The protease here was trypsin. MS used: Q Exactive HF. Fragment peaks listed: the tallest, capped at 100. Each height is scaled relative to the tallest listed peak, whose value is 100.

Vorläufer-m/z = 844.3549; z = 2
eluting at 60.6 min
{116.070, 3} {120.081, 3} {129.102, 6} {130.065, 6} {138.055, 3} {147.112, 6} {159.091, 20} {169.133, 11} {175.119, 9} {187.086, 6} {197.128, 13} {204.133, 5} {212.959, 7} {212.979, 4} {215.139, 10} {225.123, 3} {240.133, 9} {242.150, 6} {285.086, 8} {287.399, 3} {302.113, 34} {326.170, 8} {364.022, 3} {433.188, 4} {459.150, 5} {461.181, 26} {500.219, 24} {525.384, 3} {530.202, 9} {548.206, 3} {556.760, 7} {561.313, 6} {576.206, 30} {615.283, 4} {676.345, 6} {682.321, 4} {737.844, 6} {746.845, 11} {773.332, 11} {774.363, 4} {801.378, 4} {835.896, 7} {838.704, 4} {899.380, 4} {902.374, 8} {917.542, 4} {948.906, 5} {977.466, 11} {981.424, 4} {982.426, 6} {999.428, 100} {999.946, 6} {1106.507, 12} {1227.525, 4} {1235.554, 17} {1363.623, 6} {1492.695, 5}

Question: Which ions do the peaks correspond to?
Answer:
imm(W) 159.09
y1 175.12
internal WD 302.11
internal DIP 326.17
a3 433.19
b3 461.18
y8^2 500.22
y9^2 556.76
b4 576.21
y6 773.33
y7 902.37
y8-18 981.42
y8 999.43
y10 1227.53

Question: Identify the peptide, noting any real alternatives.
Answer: (pyro)-QYWDIPEGTEC(pam)HR
Estimated confidence: 90%

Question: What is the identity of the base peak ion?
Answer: m/z 999.428 represents y8, namely the last 8 residues (PEGTECHR), charge 1+.

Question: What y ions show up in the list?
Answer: y1, y6, y7, y8, y9 and y10.